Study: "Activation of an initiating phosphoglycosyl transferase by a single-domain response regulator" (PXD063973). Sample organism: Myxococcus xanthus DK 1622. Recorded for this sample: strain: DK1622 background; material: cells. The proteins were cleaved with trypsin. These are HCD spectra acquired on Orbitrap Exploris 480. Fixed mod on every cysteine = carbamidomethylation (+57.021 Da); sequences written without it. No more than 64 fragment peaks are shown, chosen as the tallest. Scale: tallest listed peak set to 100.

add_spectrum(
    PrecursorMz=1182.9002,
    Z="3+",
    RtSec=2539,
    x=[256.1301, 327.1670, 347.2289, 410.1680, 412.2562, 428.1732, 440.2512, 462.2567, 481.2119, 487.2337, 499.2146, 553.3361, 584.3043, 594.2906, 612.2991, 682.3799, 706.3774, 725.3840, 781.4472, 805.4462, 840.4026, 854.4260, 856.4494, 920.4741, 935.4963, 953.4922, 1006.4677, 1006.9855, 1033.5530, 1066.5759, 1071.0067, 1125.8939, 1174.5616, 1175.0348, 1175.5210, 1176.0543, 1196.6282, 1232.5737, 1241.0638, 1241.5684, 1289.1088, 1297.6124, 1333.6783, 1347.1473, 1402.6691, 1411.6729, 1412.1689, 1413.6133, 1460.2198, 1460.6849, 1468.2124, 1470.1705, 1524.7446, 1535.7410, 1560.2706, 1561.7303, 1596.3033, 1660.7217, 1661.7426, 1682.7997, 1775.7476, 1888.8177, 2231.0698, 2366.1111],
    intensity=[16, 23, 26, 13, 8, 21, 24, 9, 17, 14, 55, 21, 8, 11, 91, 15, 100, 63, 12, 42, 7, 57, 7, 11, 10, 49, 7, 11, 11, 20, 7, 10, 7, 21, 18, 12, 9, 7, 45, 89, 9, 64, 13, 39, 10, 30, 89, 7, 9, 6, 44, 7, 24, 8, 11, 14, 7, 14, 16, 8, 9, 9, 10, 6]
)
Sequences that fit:
- GDPSAALLEVLDPEQNNTFSDHYLDVPFDLSK: 99%
Modifications: none
Formula: C158H236N38O55
Error: -1.4 ppm
Bonds covered: 18 of 31
Measured neutral mass: 3545.679 Da
Order not fixed by the main ion series: G1-A5, P13-Q15, N16-T18, F19-D21, P27-F28, L30-K32
Labelled peaks:
y3 347.23
y4 462.26
y6 706.38
y7 805.45
y8 920.47
y9 1033.55
y10 1196.63
y11 1333.68
y14 1682.80
y17²⁺ 1006.47
y20 2366.11
y21²⁺ 1241.06
y22²⁺ 1297.61
y23²⁺ 1347.15
y24²⁺ 1411.67
y25²⁺ 1468.21
y26²⁺ 1524.74
y27²⁺ 1560.27
b5 428.17
b6 499.21
b7 612.30
b8 725.38
b9 854.43
b10 953.49
b11 1066.58
b15 1535.74
b22²⁺ 1176.05
y20-H2O²⁺ 1174.56
y20-NH3²⁺ 1175.03
y22-NH3²⁺ 1289.11
y24-H2O²⁺ 1402.67
b5-H2O 410.17
b6-H2O 481.21
b7-H2O 594.29
b10-H2O 935.50
b26-H2O²⁺ 1412.17
b27-H2O²⁺ 1460.68
a7 584.30
int. PSA 256.13
int. PSAA 327.17
int. PSAAL 440.25
int. PSAALL 553.34
y21²⁺ M+1 1241.57